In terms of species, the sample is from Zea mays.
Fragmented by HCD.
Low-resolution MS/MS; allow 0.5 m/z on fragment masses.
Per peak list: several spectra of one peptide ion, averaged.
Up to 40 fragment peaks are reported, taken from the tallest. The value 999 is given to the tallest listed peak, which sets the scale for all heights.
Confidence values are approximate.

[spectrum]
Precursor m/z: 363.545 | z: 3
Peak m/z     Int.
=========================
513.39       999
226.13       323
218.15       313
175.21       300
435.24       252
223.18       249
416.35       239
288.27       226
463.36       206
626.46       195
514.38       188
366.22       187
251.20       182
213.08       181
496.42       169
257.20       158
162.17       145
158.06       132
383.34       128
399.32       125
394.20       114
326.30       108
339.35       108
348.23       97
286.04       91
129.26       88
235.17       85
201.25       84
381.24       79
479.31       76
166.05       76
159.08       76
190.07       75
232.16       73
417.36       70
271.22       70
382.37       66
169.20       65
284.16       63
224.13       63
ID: PDLHLPQLR
Chance of being right: 99%
Molecular formula: C49H81N15O13
Monoisotopic mass: 1087.6138 Da
Explained intensity: 55%
Backbone bonds with an ion: 8 of 8
Stretches of unproven order: none
Peak annotations: 175.21 (y1), 213.08 (b2), 223.18 (b4-H2O(2+)), 232.16 (b4(2+)), 257.20 (y4(2+)), 271.22 (y2-NH3), 288.27 (y2), 326.30 (b3), 399.32 (y3-NH3), 416.35 (y3), 417.36 (y3 iso1), 463.36 (b4), 496.42 (y8(2+)), 513.39 (y4), 514.38 (y4 iso1), 626.46 (y5)